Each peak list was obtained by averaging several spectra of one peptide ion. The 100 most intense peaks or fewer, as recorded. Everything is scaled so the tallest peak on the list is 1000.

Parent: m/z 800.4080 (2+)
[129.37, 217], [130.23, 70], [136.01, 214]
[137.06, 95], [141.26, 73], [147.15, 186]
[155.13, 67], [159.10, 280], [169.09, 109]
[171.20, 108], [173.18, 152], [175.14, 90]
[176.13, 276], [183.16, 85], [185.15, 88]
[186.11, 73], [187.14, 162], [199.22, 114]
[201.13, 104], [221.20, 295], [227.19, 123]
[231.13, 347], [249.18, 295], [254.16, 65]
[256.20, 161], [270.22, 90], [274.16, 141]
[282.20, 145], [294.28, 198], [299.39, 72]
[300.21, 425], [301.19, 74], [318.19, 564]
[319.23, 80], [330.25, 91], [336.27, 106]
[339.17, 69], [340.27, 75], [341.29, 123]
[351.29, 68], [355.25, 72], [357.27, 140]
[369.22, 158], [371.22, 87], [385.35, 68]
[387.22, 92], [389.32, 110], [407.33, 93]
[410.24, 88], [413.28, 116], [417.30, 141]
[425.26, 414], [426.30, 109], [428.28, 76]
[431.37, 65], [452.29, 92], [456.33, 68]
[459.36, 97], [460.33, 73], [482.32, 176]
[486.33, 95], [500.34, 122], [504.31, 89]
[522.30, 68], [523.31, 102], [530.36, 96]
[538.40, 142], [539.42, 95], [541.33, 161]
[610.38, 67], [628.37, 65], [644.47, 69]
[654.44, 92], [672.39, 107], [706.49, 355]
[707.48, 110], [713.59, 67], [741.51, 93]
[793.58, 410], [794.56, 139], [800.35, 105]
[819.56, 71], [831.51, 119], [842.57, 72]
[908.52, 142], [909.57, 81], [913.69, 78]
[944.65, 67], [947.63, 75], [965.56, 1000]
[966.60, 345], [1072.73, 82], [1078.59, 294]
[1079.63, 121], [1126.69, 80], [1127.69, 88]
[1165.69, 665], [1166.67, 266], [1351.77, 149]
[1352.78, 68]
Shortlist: {"FTSVSIGDSPAIMFK": 0.99}
Formula: C73H114N16O22S | Theoretical neutral mass: 1598.8014 Da | Share of listed intensity explained: 48% | Bond coverage: 12 of 14 | Order not shown by the fragments: F1-T2, P10-A11
Peak labels: y1 (147.15); y2 (294.28); y3 (425.26); y4 (538.40); y6 (706.49); y7 (793.58); y8 (908.52); y9 (965.56); y10 (1078.59); y11 (1165.69); y13 (1351.77); b2 (249.18); b3 (336.27); b5 (522.30); y9-H2O (947.63); b2-H2O (231.13); b3-H2O (318.19); b4-H2O (417.30); b5-H2O (504.31); a2 (221.20); a4 or y3-H2O (407.33); y3 isotope (426.30); y6 isotope (707.48); y7 isotope (794.56); y8 isotope (909.57); y9 isotope (966.60); y10 isotope (1079.63); y11 isotope (1166.67); y13 isotope (1352.78)

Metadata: Material from Zea mays was analysed. Fragmentation type: HCD. Fragment m/z values are accurate only to about 0.5.